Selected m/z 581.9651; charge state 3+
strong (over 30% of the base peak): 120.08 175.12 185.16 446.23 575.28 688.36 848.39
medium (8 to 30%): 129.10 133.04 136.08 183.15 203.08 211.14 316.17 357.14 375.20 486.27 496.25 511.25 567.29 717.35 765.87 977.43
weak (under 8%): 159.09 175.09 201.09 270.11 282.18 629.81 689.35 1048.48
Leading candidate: MALVAPLAEC[Carbamidomethyl]IEAAER
Match probability: 0.99
Calculated monoisotopic mass: 1742.8695 Da
Error: +2.3 ppm
Share of listed intensity explained: 63%
Bond coverage: 11 of 15
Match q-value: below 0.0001
From protein: N-succinyl-L,L-diaminopimelate aminotransferase alternative (dapC, Q88MI3)
Position in protein: 375-390
Organism: Pseudomonas putida
Assignments:
| m/z | ion |
|---|---|
| 175.12 | y1 |
| 375.20 | y3 |
| 446.23 | y4 |
| 575.28 | y5 |
| 688.36 | y6 |
| 848.39 | y7 |
| 977.43 | y8 |
| 1048.48 | y9 |
| 629.81 | y11++ |
| 203.08 | b2 |
| 316.17 | b3 |
| 486.27 | b5 |
| 175.09 | a2 |
| 183.15 | internal PL-CO |
| 201.09 | internal AE |
| 211.14 | internal PL |
| 282.18 | internal APL |
| 133.04 | immonium C(cam) |

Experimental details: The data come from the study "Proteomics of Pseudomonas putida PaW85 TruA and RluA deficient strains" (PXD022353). Species of origin: Pseudomonas putida KT2440. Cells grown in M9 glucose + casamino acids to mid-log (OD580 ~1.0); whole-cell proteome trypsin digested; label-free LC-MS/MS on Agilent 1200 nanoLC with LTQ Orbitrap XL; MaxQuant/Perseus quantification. Sample conditions: strain: PaW85 (KT2440 isogenic); material: whole cells; genotype: rluA deletion; medium: M9 glucose + casamino acids; time: mid-log phase. Proteins were cut into peptides with trypsin. Acquired on LTQ Orbitrap XL.